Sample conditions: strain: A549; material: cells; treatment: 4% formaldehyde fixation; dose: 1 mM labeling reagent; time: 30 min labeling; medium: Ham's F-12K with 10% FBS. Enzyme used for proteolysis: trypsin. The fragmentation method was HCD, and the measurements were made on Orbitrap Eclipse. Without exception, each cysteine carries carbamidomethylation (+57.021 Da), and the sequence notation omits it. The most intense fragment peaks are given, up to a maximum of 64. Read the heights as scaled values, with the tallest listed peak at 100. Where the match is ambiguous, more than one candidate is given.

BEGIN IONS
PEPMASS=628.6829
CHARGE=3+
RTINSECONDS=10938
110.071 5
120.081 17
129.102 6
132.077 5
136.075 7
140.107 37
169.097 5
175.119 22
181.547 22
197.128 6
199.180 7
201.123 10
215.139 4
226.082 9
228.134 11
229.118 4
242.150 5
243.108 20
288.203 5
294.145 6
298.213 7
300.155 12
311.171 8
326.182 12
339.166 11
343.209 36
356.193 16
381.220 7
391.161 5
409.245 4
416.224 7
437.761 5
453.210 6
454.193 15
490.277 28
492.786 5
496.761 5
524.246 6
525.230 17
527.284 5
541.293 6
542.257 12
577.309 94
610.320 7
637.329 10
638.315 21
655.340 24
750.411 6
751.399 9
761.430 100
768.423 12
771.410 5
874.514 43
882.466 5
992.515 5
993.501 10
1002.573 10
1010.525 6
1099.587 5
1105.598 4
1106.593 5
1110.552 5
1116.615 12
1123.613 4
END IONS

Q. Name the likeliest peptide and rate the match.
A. QNLDALLNQLK(prop)SFPAR (prob. 0.90)

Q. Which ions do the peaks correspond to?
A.
m/z 175.119: y1
m/z 343.209: y3
m/z 490.277: y4
m/z 577.309: y5
m/z 761.430: y6
m/z 381.220: y6 2+
m/z 874.514: y7
m/z 437.761: y7 2+
m/z 1002.573: y8
m/z 1116.615: y9
m/z 243.108: b2
m/z 356.193: b3
m/z 542.257: b5
m/z 655.340: b6
m/z 768.423: b7
m/z 882.466: b8
m/z 1010.525: b9
m/z 1123.613: b10
m/z 326.182: y3-NH3
m/z 492.786: y8-H2O 2+
m/z 1099.587: y9-NH3
m/z 226.082: b2-NH3
m/z 339.166: b3-NH3
m/z 453.210: b4-H2O
m/z 454.193: b4-NH3
m/z 524.246: b5-H2O
m/z 525.230: b5-NH3
m/z 637.329: b6-H2O
m/z 638.315: b6-NH3
m/z 750.411: b7-H2O
m/z 751.399: b7-NH3
m/z 992.515: b9-H2O
m/z 993.501: b9-NH3
m/z 1105.598: b10-H2O
m/z 1106.593: b10-NH3
m/z 169.097: int PA
m/z 201.123: int LD-CO
m/z 228.134: int NL
m/z 229.118: int LD
m/z 242.150: int QL
m/z 298.213: int LK(prop)
m/z 300.155: int LDA
m/z 120.081: imm. F